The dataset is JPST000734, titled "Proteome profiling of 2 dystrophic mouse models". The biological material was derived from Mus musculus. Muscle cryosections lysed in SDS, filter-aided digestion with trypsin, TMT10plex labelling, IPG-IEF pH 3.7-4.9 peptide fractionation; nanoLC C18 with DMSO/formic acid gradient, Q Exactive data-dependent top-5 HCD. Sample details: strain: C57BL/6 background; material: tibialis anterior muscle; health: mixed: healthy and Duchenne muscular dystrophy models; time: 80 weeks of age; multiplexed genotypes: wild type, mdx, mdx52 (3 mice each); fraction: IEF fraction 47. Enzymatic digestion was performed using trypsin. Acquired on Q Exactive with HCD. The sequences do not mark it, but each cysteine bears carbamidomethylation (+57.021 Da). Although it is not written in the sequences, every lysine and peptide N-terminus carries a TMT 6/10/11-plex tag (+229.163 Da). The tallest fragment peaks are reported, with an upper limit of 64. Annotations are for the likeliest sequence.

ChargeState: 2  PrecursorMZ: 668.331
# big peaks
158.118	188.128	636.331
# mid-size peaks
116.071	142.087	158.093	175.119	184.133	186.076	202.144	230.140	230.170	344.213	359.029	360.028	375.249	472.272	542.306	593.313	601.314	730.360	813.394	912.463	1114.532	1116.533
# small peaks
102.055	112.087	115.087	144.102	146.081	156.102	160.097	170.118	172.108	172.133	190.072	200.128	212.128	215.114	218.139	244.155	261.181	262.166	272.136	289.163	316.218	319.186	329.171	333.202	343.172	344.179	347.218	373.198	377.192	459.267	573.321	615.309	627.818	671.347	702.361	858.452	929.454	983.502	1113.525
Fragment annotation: y1 +R at 175.12 | y3 +GG at 289.16 | y5 +VA at 459.27 | y5^2+ at 230.14 | b1 +N at 344.21 | b2 +Q at 472.27 | b3 +E at 601.31 | b4 +E at 730.36 | y1-NH3 at 158.09 | y2-NH3 at 215.11 | y3-NH3 at 272.14 | y4-NH3 at 343.17 | y6-CH4SO at 542.31 | y7-CH4SO at 671.35 | b5-CH4SO at 813.39 | b6-CH4SO at 912.46 | b7-CH4SO at 983.50 | a1 at 316.22 | a3 at 573.32 | a4 at 702.36 | precursor-CH4SO^2+ at 636.33 | Imm-E at 102.06 | Imm-R-NH3 at 112.09 | cleaved tag at 230.17
Rank 1: NQEEM[Oxidation]VAGGR 99%
Chemical formula: C50[13C]4H91N16[15N]O20S; Bonds covered: 7 of 9; Taxon: Mus musculus; Order not fixed by the main ion series: V6-A7